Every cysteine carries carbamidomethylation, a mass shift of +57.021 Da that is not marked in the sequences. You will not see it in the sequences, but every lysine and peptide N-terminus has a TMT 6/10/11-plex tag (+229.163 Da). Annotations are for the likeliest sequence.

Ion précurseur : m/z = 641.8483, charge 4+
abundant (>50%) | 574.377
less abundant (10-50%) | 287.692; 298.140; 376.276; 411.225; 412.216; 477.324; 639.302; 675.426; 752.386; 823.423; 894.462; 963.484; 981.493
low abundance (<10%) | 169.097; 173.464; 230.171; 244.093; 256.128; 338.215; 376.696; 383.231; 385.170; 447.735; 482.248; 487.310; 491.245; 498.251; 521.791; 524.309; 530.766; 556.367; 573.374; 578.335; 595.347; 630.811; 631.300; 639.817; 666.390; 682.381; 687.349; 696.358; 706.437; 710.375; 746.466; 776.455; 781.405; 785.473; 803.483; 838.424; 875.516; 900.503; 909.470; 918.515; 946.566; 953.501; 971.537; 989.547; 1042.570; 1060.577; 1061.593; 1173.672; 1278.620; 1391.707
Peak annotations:
mz,ion
169.097,internal-PA
230.171,tag ion
244.093,internal-ADG
256.128,internal-ASP
287.692,y3(2+)
298.140,internal-PAE
338.215,y4(2+)
376.276,y1
385.170,internal-SPAE
411.225,internal-PAEI
477.324,y2
521.791,y9-H2O(2+)
524.309,internal-PAEIL
556.367,y3-H2O
574.377,y3
578.335,y10-H2O(2+)
595.347,internal-PAEILA
639.302,b3
675.426,y4
746.466,y5
752.386,b4
785.473,y6-H2O
803.483,y6
823.423,b5
894.462,b6
900.503,y7-H2O
918.515,y7
953.501,a7
963.484,b7-H2O
971.537,y8-H2O
981.493,b7
989.547,y8
1042.570,y9-H2O
1060.577,y9
1173.672,y10
1278.620,b10
1391.707,b11
Candidate: MYDLAASPAEILAADGATPTK
Match probability: 99%
PTMs: only the fixed ones | Molecular formula: C108[13C]8H188N24[15N]2O36S | Monoisotopic mass: 2563.3609 Da | Matched intensity: 84% | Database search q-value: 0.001 | Precursor neutral mass: 2563.364 Da | Stretches of unproven order: M1-D3, P8-E10

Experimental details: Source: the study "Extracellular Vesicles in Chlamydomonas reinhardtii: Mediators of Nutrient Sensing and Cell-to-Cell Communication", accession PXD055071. Material from Chlamydomonas reinhardtii was analysed. Sample conditions: material: extracellular vesicles from culture medium. The digest was prepared with trypsin. How were the spectra acquired? On Orbitrap Fusion, using HCD.